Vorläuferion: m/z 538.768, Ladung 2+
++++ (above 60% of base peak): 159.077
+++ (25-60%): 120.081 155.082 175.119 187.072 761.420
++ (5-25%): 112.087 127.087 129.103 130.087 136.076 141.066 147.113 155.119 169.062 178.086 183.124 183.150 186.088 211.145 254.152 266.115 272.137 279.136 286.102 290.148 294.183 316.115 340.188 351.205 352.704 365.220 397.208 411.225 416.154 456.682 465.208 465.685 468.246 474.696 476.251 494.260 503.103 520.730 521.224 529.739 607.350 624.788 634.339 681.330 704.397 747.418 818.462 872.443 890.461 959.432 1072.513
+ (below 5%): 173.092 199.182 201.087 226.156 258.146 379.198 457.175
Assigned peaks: 159.077 -> a2; 187.072 -> b2; 155.082 -> internal-GP; 761.420 -> y7; 120.081 -> immonium F; 147.113 -> y1; 365.220 -> y3; 494.260 -> y4; 704.397 -> y6; 127.087 -> internal-GP-CO; 890.461 -> y8; 129.103 -> y1-H2O; 294.183 -> y2; 352.704 -> y6²⁺; 183.150 -> internal-PL-CO; 340.188 -> internal-PLE; 130.087 -> y1-NH3; 411.225 -> internal-PLEA; 169.062 -> b2-H2O; 211.145 -> internal-PL; 607.350 -> y5; 476.251 -> y4-H2O; 397.208 -> internal-EGPL; 316.115 -> b3; 201.087 -> internal-AE; 173.092 -> internal-AE-CO
Peptide matches:
1) DAEGPLEAFK, 0.99
Molecular formula: C48H73N11O17
Bonds covered: 8 of 9
Neutral mass: 1075.521 Da
Stretches of unproven order: D1-A2

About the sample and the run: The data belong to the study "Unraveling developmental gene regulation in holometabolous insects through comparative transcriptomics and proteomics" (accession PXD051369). Sample origin: Bombyx mori. Sample conditions: material: whole animal; time: pupa, day 3 post-pupation; stage: pupa. Digest: trypsin. Acquisition details: instrument Orbitrap Exploris 480, fragmentation HCD.